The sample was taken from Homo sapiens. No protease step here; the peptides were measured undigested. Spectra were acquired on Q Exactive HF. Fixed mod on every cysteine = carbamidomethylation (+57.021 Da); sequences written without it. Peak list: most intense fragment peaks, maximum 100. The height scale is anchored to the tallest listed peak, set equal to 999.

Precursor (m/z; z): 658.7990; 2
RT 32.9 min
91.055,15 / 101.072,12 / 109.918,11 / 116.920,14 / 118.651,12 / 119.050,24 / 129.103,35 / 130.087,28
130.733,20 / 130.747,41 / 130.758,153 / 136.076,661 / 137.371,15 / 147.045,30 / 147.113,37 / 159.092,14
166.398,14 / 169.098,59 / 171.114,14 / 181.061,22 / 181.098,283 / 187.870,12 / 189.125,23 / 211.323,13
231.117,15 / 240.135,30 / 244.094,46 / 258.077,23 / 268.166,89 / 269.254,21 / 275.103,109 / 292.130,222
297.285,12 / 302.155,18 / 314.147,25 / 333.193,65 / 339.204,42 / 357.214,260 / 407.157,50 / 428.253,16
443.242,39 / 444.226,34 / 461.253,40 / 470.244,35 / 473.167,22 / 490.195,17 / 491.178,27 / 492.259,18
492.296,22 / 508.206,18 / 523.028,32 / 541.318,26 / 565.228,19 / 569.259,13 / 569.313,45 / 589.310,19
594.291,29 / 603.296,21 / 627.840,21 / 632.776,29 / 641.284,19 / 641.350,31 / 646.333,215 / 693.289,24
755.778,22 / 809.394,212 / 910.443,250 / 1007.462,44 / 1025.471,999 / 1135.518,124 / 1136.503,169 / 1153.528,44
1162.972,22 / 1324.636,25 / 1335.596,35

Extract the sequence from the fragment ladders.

The precursor, m/z 658.7990 with charge state 2+, has neutral mass 1315.583 Da.

For the y series, read from the C-terminus and start from water plus a proton (19.018):
y1 147.113: +128.095 = K
y2 333.193: +186.080 = W
y3 461.253: +128.060 = Q
y4 589.310: +128.057 = Q
y5 646.333: +57.023 = G
y6 809.394: +163.061 = Y
y7 910.443: +101.049 = T
y8 1025.471: +115.028 = D
y9 1153.528: +128.057 = Q
The last y ion falls 163.06 short of MH+, which corresponds to Y

Series: b; read from: N-terminus; start: a proton (1.007):
b2 292.130: +291.123 = perhaps Q + Y (order unknown)
b3 407.157: +115.027 = D
b4 508.206: +101.049 = T

The matched peptide reads YQDTYGQQWK and has a calculated mass of 1315.583 Da.

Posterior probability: 0.99
Interpreted peaks: 101.072 (imm(Q)) | 129.103 (y1-H2O) | 130.087 (y1-NH3) | 136.076 (imm(Y)) | 147.113 (y1) | 159.092 (imm(W)) | 244.094 (int(QD)) | 275.103 (b2-NH3) | 292.130 (b2) | 314.147 (int(GQQ)) | 333.193 (y2) | 407.157 (b3) | 443.242 (y3-H2O) | 444.226 (y3-NH3) | 461.253 (y3) | 490.195 (b4-H2O) | 491.178 (b4-NH3) | 508.206 (b4) | 589.310 (y4) | 646.333 (y5) | 809.394 (y6) | 910.443 (y7) | 1007.462 (y8-H2O) | 1025.471 (y8) | 1135.518 (y9-H2O) | 1136.503 (y9-NH3) | 1153.528 (y9)